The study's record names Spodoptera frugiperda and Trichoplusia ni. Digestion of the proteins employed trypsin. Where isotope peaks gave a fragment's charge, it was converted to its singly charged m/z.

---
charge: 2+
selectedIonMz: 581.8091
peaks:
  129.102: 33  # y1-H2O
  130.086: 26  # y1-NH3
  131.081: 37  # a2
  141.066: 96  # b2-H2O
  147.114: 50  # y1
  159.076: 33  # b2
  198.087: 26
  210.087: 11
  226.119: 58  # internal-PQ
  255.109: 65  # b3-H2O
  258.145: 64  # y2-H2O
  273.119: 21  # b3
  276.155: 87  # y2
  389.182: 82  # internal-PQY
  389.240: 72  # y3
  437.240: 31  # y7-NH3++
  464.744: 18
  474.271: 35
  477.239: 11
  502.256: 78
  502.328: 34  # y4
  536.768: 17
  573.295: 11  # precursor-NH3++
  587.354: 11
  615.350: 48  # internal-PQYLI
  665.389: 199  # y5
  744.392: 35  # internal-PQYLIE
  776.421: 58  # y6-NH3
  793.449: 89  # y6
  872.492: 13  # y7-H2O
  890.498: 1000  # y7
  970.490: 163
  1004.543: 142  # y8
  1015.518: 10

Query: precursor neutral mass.
Take the m/z, subtract 1.00728, multiply what remains by 2, and you get 1161.604 Da.

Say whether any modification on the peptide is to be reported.
No, there is none to report.

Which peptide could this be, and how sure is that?
1) GTNPQYLIEK	99%

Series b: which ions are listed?
b2 and b3.